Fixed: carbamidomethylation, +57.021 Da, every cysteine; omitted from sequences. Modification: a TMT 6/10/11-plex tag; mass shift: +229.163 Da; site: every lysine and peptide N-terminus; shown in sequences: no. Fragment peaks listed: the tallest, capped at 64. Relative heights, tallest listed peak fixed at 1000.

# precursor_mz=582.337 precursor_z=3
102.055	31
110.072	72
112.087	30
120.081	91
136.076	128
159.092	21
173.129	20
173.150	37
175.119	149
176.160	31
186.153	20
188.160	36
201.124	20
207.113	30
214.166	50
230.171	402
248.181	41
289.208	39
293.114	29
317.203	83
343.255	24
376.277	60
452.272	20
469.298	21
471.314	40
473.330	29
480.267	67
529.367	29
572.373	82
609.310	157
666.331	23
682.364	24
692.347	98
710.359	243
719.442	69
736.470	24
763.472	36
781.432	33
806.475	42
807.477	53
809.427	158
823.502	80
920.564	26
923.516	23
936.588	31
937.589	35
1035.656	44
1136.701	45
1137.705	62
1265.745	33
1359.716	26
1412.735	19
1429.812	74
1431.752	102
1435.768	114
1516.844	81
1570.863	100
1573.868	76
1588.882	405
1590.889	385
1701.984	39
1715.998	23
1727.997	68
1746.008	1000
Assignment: SYETVLSFGKR
Probability: 99%
Mods: only the fixed ones
Formula: C74[13C]8H131N17[15N]2O22
Calculated monoisotopic mass: 1743.9925 Da
Neutral mass: 1743.989 Da
Fragment ions: y1+ +R (175.119), y4+ +FGK (736.470), y5+ +S (823.502), y6+ +L (936.588), y7+ +V (1035.656), y8+ +T (1136.701), y9+ +E (1265.745), b1+ +S (317.203), b2+ +Y (480.267), b3+ +E (609.310), b4+ +T (710.359), b5+ +V (809.427), y3-NH3+ (572.373), y4-NH3+ (719.442), y5-NH3+ (806.475), b4-H2O+ (692.347), a1+ (289.208), a2+ (452.272), a4+ (682.364), a5+ (781.432), immonium E (102.055), immonium R-NH3 (112.087), immonium F (120.081), immonium Y (136.076), cleaved tag (230.171), y6+ 13C (937.589), y8+ 13C (1137.705)

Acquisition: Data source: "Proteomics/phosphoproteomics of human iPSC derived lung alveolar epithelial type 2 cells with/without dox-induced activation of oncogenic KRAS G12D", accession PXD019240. Sample species: Homo sapiens. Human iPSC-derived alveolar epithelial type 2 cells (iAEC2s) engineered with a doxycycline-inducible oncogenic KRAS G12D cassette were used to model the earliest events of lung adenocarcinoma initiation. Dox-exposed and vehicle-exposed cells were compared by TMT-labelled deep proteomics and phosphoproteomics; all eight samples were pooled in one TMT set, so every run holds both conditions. Sample conditions: strain: iPSC line with NKX2-1 GFP and SFTPC tdTomato reporters; material: iPSC-derived alveolar epithelial type 2 cells; genotype: doxycycline-inducible KRAS G12D in AAVS1; extract: whole proteome; tmt mix: doxycycline vs vehicle. Protease for the digest: trypsin. Instrument used: Q Exactive HF-X. Note that fragments of known charge are reported as if singly charged.